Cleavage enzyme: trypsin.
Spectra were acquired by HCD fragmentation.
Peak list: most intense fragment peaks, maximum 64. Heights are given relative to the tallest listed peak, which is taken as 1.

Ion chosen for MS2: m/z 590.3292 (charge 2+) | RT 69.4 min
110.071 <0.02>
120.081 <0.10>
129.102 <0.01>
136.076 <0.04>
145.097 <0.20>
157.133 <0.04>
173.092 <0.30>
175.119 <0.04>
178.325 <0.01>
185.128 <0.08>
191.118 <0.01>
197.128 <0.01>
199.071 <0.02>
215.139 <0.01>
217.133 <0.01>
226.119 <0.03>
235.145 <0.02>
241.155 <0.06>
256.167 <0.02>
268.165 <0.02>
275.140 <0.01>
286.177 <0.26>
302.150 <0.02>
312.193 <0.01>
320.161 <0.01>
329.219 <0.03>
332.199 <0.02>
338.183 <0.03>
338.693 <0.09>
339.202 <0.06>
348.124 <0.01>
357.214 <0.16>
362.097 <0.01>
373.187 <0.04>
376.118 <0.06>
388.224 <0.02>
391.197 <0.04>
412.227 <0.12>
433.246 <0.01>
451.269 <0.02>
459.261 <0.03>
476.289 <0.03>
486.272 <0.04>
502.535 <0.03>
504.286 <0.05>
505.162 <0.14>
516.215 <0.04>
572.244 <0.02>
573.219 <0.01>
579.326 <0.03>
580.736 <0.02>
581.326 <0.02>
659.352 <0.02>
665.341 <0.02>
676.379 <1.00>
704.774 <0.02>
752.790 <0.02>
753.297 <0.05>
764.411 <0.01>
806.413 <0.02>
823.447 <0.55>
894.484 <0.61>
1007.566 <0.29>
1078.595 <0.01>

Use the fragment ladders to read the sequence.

Neutral mass 1178.644 Da (precursor m/z 590.3292, 2+).

y series, C-terminal residue first, counted from water plus a proton (19.018):
y1 175.119: +156.101 = R
y2 338.183: +163.064 = Y
y3 451.269: +113.086 = L/I
y4 579.326: +128.057 = Q
y5 676.379: +97.053 = P
y6 823.447: +147.068 = F
y7 894.484: +71.037 = A
y8 1007.566: +113.082 = L/I
MH+ exceeds the last y ion by 172.09, corresponding to a mass that would fit A + T

b ladder (N-terminus first), start = proton (1.007):
b2 173.092: +172.085 = a mass that would fit A + T
b3 286.177: +113.085 = L/I
b4 357.214: +71.037 = A
b5 504.286: +147.072 = F

Partial sequence: [172.085]LAFPQLYR. Mass does not tell L from I, so L stands for either.

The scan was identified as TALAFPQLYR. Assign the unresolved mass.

172.085: TA, 172.085 by calculation
Calculated mass 1178.645 Da; observed 1178.644 Da.

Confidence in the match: 0.99
Marked peaks: 175.119 (y1+); 338.183 (y2+); 451.269 (y3+); 579.326 (y4+); 676.379 (y5+); 338.693 (y5++); 823.447 (y6+); 412.227 (y6++); 894.484 (y7+); 1007.566 (y8+); 173.092 (b2+); 286.177 (b3+); 357.214 (b4+); 504.286 (b5+); 659.352 (y5-NH3+); 268.165 (b3-H2O+); 339.202 (b4-H2O+); 486.272 (b5-H2O+); 145.097 (a2+); 329.219 (a4+); 476.289 (a5+); 581.326 (precursor-H2O++); 157.133 (int AL-CO); 185.128 (int AL); 226.119 (int PQ); 256.167 (int ALA); 332.199 (int LAF); 373.187 (int FPQ); 120.081 (imm(F)); 136.076 (imm(Y))